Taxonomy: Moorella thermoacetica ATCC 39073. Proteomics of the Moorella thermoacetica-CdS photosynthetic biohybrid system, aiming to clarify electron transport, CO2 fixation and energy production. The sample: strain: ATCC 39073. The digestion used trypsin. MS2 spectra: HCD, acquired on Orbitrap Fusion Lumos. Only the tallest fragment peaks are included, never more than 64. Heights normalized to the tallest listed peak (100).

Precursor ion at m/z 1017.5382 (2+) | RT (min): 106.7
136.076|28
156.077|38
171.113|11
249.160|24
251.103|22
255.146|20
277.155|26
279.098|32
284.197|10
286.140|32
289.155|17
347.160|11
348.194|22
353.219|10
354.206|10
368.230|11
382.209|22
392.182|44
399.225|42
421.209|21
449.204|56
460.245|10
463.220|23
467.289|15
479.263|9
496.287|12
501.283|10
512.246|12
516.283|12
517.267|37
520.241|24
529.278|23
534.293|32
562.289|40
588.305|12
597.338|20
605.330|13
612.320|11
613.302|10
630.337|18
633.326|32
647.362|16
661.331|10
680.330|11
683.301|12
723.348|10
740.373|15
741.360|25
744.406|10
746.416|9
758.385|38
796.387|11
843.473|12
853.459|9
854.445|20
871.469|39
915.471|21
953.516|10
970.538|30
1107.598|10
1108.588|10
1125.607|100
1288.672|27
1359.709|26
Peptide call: LGIDYIAYPLGNFTQIVH (firm, 99%)
Modified residues: none
Molecular formula: C97H144N22O26
Precursor mass error: -0.2 ppm
Intensity explained: 52%
Backbone bonds with an ion: 14 of 17
Observed mass: 2033.062 Da
Termini: one end was not made by the enzyme
Peak identities: 156.08 is y1, 255.15 is y2, 368.23 is y3, 496.29 is y4, 597.34 is y5, 744.41 is y6, 915.47 is y8, 1125.61 is y10, 1288.67 is y11, 1359.71 is y12, 171.11 is b2, 284.20 is b3, 399.23 is b4, 562.29 is b5, 746.42 is b7, 479.26 is y4-NH3, 1107.60 is y10-H2O, 1108.59 is y10-NH3, 534.29 is a5, 286.14 is int GID, 348.19 is int YIA, 382.21 is int PLGN, 392.18 is int IDY, 449.20 is int GIDY, 463.22 is int DYIA, 529.28 is int PLGNF, 136.08 is imm(Y)